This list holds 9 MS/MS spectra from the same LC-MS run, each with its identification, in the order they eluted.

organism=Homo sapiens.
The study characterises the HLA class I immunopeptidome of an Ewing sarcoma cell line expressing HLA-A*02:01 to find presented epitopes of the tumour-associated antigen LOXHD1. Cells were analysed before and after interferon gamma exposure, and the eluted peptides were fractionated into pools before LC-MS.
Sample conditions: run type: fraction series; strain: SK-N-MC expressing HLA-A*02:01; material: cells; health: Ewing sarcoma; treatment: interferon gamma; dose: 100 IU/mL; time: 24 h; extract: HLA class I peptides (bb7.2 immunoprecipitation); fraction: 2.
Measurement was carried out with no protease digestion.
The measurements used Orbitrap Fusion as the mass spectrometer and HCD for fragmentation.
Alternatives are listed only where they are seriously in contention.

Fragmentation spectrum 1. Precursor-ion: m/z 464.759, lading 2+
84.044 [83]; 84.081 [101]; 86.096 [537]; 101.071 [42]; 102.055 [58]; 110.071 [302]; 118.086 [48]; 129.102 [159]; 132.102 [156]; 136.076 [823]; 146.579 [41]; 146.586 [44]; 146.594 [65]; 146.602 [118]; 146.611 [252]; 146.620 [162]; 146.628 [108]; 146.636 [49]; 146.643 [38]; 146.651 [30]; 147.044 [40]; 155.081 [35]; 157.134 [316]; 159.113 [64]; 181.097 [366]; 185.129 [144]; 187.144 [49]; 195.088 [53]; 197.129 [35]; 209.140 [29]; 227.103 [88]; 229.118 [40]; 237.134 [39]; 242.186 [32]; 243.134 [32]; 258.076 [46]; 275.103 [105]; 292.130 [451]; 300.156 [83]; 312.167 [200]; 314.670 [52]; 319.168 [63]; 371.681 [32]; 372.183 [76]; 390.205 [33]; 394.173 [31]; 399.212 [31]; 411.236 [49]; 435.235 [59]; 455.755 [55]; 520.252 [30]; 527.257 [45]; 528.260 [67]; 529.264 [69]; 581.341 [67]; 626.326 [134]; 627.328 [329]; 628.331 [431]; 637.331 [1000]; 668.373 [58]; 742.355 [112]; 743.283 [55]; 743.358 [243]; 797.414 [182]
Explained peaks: 132.102: y1 +I; 242.186: b2 +KL; 581.341: b6; 668.373: b7 +S; 797.414: b8 +E; 399.212: b8++; 243.134: y2-H2O; 390.205: b8-H2O++; 455.755: p-H2O++; 84.044: E-H2O immonium; 84.081: K-NH3 immonium; 86.096: L/I immonium; 101.071: Q immonium; 102.055: E immonium
Shortlist:
1. KLGPGQSEI | probable
Modified residues: none
Residues the ladder does not order: K1-L2, G3-Q6

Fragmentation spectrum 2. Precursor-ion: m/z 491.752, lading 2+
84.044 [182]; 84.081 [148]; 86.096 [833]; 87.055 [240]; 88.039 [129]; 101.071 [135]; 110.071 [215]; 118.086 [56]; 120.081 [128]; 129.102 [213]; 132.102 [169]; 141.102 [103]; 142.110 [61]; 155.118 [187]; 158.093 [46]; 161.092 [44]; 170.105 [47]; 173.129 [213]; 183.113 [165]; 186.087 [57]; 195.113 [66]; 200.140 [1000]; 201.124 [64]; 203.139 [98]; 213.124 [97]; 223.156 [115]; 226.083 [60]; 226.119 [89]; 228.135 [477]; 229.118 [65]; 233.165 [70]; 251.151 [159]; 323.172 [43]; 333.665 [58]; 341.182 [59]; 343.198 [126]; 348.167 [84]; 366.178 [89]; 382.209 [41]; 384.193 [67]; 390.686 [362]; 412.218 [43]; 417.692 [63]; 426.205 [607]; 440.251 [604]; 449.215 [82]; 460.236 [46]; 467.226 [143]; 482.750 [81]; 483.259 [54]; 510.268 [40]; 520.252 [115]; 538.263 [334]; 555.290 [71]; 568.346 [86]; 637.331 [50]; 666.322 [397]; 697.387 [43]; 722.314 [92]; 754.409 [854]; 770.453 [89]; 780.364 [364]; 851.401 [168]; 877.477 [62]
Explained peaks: 132.102: y1 +L; 203.139: y2 +A; 251.151: b2 +HL; 366.178: b3 +D; 467.226: b4 +T; 538.263: b5 +A; 666.322: b6 +Q; 333.665: b6++; 780.364: b7 +N; 390.686: b7++; 851.401: b8 +A; 426.205: b8++; 348.167: b3-H2O; 449.215: b4-H2O; 520.252: b5-H2O; 417.692: b8-NH3++; 223.156: a2; 510.268: a5; 482.750: p-H2O++; 158.093: NA-CO internal; 186.087: NA internal; 201.124: LD-CO internal; 229.118: LD internal; 84.044: Q-NH3 immonium; 86.096: L/I immonium; 87.055: N immonium; 88.039: D immonium; 101.071: Q immonium; 110.071: H immonium
Shortlist:
1. HLDTAQNAL | confident
Modified residues: none
Residues the ladder does not order: H1-L2
Likely co-fragmented peptide: NIGEKPPQV, charge 2, m/z 491.27; its peaks: 118.086: y1; 228.135: b2; 343.198: y3; 440.251: y4; 568.346: y5; 697.387: y6; 754.409: y7

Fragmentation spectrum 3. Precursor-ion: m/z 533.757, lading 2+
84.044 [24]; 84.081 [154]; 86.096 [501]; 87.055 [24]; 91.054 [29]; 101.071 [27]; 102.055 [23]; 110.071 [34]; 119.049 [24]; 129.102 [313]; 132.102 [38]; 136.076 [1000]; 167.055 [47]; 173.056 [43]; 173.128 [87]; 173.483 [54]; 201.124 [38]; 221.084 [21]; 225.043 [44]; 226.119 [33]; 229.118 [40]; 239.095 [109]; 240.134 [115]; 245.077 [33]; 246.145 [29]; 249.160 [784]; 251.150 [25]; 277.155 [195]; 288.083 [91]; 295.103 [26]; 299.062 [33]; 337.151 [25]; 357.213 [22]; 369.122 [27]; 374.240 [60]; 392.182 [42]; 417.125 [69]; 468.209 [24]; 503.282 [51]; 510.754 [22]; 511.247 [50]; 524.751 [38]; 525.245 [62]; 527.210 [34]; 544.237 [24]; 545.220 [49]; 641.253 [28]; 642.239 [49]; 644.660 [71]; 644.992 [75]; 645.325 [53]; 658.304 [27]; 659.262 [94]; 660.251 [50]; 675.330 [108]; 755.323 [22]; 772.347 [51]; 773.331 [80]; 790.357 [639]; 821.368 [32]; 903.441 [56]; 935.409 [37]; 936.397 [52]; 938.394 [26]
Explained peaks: 132.102: y1 +L; 246.145: y2 +N; 374.240: y3 +K; 503.282: y4 +E; 675.330: y6 +GD; 790.357: y7 +D; 903.441: y8 +I; 277.155: b2 +YI; 392.182: b3 +D; 821.368: b7; 935.409: b8 +N; 468.209: b8++; 229.118: y2-NH3; 357.213: y3-NH3; 658.304: y6-NH3; 772.347: y7-H2O; 773.331: y7-NH3; 249.160: a2; 524.751: p-H2O++; 525.245: p-NH3++; 173.056: DG internal; 245.077: DE internal; 288.083: DGD internal; 417.125: DGDE internal; 84.044: E-H2O immonium; 84.081: K-NH3 immonium; 86.096: L/I immonium; 87.055: N immonium; 102.055: E immonium; 136.076: Y immonium
Shortlist:
1. YIDGDEKNL | confident
Modified residues: none
Residues the ladder does not order: G4-D5

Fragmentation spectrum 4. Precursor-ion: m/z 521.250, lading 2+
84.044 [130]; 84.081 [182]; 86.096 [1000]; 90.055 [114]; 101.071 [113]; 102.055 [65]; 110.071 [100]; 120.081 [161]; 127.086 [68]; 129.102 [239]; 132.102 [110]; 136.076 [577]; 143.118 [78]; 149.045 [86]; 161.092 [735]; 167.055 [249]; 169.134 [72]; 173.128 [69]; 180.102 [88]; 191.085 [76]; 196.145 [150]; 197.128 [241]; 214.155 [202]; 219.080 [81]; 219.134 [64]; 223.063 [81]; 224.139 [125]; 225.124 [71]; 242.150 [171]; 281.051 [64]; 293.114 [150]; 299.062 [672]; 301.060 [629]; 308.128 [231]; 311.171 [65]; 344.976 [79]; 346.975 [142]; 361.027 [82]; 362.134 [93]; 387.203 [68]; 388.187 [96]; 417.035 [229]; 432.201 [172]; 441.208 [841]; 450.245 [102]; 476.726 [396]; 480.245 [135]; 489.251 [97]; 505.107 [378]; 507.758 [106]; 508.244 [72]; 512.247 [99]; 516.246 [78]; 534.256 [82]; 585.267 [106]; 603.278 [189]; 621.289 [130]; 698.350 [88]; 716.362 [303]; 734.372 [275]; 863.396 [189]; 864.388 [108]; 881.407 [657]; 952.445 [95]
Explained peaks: 90.055: y1 +A; 161.092: y2 +A; 308.128: y3 +M(ox); 508.244: y5 +SL; 242.150: b2 +QL; 534.256: b4 +YE; 621.289: b5 +S; 734.372: b6 +L; 881.407: b7 +M(ox); 952.445: b8 +A; 224.139: b2-H2O; 225.124: b2-NH3; 387.203: b3-H2O; 388.187: b3-NH3; 516.246: b4-H2O; 603.278: b5-H2O; 716.362: b6-H2O; 863.396: b7-H2O; 864.388: b7-NH3; 101.071: a1; 214.155: a2; 489.251: p-CH4SO++; 512.247: p-H2O++; 191.085: M(ox)A-CO internal; 219.080: M(ox)A internal; 293.114: YE internal; 84.044: E-H2O immonium; 86.096: L/I immonium; 102.055: E immonium; 136.076: Y immonium
Shortlist:
1. QLYESLM(ox)AA | confident
Modified residues: oxidation on M7
Residues the ladder does not order: Q1-L2, Y3-E4

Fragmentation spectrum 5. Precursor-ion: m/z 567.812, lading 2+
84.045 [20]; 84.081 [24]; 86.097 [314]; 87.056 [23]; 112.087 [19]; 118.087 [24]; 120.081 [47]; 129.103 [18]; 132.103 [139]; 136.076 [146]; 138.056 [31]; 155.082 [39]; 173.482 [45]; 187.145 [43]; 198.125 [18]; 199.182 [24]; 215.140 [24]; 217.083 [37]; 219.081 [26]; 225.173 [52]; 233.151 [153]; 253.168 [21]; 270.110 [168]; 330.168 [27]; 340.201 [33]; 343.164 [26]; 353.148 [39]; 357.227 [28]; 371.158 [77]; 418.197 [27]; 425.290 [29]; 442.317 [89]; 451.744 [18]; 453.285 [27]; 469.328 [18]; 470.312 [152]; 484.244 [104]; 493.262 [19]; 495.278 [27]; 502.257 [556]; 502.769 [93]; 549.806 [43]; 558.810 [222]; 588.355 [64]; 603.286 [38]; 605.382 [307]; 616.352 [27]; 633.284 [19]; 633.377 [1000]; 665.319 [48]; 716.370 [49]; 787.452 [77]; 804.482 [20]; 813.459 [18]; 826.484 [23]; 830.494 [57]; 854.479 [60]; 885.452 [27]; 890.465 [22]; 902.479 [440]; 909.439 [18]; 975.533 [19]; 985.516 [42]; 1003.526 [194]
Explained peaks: 132.103: y1 +I; 233.151: y2 +T; 502.257: y5 +PGD; 665.319: y6 +Y; 357.227: b3 +RLS; 470.312: b4 +L; 633.377: b5 +Y; 787.452: b7 +PG; 902.479: b8 +D; 451.744: b8++; 1003.526: b9 +T; 215.140: y2-H2O; 330.168: y3-H2O; 484.244: y5-H2O; 253.168: b2-NH3; 340.201: b3-NH3; 453.285: b4-NH3; 616.352: b5-NH3; 885.452: b8-NH3; 985.516: b9-H2O; 493.262: b9-H2O++; 442.317: a4; 605.382: a5; 975.533: a9; 558.810: p-H2O++; 155.082: PG internal; 217.083: DT internal; 270.110: PGD internal; 371.158: PGDT internal; 86.097: L/I immonium; 112.087: R-NH3 immonium; 136.076: Y immonium
Shortlist:
1. RLSLYPGDTI | confident
Modified residues: none
Residues the ladder does not order: R1-S3, P6-G7

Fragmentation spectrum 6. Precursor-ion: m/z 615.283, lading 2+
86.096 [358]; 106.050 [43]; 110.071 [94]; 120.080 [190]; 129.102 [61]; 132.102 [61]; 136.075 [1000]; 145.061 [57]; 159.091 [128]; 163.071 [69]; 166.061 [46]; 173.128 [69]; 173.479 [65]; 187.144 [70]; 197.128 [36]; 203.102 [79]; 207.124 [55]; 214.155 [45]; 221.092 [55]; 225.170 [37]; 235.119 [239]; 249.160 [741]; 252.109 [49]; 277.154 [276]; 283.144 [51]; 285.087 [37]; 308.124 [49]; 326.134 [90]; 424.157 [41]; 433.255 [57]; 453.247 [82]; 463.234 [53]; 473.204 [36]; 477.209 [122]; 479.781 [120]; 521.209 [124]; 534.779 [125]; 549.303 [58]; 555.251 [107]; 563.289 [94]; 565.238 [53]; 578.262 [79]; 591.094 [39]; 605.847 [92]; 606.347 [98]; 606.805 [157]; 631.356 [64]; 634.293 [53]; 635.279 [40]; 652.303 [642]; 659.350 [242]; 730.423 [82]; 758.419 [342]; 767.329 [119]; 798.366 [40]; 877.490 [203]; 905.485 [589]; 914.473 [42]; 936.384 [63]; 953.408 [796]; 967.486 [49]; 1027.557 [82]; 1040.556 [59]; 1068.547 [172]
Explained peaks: 132.102: y1 +I; 555.251: y5; 652.303: y6 +P; 767.329: y7 +D; 953.408: y8 +W; 477.209: y8++; 277.154: b2 +YI; 463.234: b3 +W; 578.262: b4 +D; 634.293: y6-H2O; 635.279: y6-NH3; 936.384: y8-NH3; 249.160: a2; 207.124: PH-CO internal; 235.119: PH internal; 252.109: HN internal; 424.157: HNGD internal; 521.209: PHNGD internal; 86.096: L/I immonium; 110.071: H immonium; 136.075: Y immonium; 159.091: W immonium
Shortlist:
1. YIWDPHNGDI | confident
Modified residues: none
Residues the ladder does not order: Y1-I2, H6-D9
Likely co-fragmented peptide: RLYPEVFYGS, charge 2, m/z 615.81; its peaks: 106.050: y1; 163.071: y2; 326.134: y3; 433.255: b3; 473.204: y4; 659.350: b5; 758.419: b6; 798.366: y7; 905.485: b7; 1068.547: b8

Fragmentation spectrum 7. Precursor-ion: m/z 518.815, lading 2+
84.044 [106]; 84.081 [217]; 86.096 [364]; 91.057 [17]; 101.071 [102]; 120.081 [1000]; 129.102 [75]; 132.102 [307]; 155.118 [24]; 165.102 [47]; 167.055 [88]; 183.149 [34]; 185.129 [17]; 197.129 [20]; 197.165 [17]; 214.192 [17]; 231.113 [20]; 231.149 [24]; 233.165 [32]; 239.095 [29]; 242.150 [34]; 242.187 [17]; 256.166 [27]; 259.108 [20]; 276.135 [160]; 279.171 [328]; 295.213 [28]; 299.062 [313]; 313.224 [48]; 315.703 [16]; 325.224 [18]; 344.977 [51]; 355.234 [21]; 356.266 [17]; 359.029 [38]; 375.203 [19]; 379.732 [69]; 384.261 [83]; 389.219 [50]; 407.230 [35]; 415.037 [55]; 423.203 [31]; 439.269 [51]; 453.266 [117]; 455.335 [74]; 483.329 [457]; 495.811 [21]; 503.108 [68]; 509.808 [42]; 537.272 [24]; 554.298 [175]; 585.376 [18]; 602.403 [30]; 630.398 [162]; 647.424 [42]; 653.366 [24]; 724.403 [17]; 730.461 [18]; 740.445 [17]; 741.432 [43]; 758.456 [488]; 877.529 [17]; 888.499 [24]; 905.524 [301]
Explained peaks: 132.102: y1 +I; 279.171: y2 +F; 407.230: y3 +Q; 554.298: y4 +F; 653.366: y5 +V; 724.403: y6 +A; 242.187: b2 +KL; 313.224: b3 +A; 384.261: b4 +A; 483.329: b5 +V; 630.398: b6 +F; 315.703: b6++; 758.456: b7 +Q; 379.732: b7++; 905.524: b8 +F; 453.266: b8++; 389.219: y3-H2O; 537.272: y4-NH3; 295.213: b3-H2O; 233.165: b5-H2O++; 740.445: b7-H2O; 741.432: b7-NH3; 888.499: b8-NH3; 214.192: a2; 356.266: a4; 455.335: a5; 602.403: a6; 730.461: a7; 877.529: a8; 509.808: p-H2O++; 185.129: LA internal; 242.150: AAV internal; 256.166: LAA internal; 276.135: FQ internal; 355.234: LAAV internal; 375.203: VFQ internal; 423.203: FQF internal; 84.044: Q-NH3 immonium; 84.081: K-NH3 immonium; 86.096: L/I immonium; 101.071: Q immonium; 120.081: F immonium
Shortlist:
1. KLAAVFQFI | confident
Modified residues: none
Residues the ladder does not order: K1-L2

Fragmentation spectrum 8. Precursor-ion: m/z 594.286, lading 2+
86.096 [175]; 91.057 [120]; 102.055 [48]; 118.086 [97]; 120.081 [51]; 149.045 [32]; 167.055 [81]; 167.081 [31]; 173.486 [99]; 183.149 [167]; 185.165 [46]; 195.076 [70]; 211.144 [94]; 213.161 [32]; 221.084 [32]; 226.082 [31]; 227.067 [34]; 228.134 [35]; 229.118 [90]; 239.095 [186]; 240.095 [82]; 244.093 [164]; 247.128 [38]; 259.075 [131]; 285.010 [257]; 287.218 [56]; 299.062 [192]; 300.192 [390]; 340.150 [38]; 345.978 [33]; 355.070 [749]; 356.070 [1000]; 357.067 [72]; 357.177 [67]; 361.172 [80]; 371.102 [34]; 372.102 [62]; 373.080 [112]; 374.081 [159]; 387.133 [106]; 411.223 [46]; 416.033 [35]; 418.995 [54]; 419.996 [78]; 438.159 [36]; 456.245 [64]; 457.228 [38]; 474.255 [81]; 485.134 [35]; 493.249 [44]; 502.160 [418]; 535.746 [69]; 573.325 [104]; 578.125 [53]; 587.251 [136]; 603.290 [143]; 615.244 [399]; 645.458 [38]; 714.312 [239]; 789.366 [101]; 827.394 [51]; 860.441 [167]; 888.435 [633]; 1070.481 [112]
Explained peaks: 118.086: y1 +V; 247.128: y2 +E; 361.172: y3 +N; 474.255: y4 +L; 573.325: y5 +V; 259.075: b2 +(pyro)-QM(ox); 387.133: b3 +Q; 502.160: b4 +D; 615.244: b5 +I; 714.312: b6 +V; 827.394: b7 +L; 1070.481: b9 +NE; 229.118: y2-H2O; 456.245: y4-H2O; 457.228: y4-NH3; 195.076: b2-CH4SO; 438.159: b4-CH4SO; 485.134: b4-NH3; 587.251: a5; 357.177: QDI internal; 86.096: L/I immonium; 102.055: E immonium
Shortlist:
1. (pyro)-QM(ox)QDIVLNEV | confident
Modified residues: cyclisation to pyroglutamate on the N-terminus and oxidation on M2
Residues the ladder does not order: Q1-M2

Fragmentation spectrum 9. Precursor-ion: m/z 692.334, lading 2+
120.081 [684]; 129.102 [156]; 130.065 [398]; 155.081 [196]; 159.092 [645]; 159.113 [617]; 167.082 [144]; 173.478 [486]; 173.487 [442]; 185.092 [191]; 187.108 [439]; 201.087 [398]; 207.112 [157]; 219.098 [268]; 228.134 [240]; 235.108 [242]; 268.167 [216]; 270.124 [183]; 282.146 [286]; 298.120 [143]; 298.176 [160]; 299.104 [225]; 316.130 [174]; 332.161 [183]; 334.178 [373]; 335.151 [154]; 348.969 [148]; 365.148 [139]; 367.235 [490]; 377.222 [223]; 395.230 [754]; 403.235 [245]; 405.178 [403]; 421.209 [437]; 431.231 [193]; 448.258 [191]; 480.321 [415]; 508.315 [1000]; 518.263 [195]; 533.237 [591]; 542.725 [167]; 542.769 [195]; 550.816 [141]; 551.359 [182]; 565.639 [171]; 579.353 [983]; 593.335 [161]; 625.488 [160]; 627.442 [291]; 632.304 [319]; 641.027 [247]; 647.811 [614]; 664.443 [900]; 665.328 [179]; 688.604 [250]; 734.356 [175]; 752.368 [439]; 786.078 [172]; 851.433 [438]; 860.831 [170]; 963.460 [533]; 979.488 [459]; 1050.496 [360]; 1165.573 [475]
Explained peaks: 219.098: y2 +EA; 405.178: y3 +W; 533.237: y4 +Q; 632.304: y5 +V; 963.460: y8 +PSF; 1050.496: y9 +S; 187.108: b2 +SV; 334.178: b3 +F; 421.209: b4 +S; 518.263: b5 +P; 752.368: b7 +SF; 851.433: b8 +V; 979.488: b9 +Q; 1165.573: b10 +W; 201.087: y2-H2O; 734.356: b7-H2O; 159.113: a2; 332.161: FSP internal; 431.231: VFSP internal; 120.081: F immonium; 159.092: W immonium
Shortlist:
1. SVFSPSFVQWEA | confident
Modified residues: none
Residues the ladder does not order: S1-V2, S6-F7, E11-A12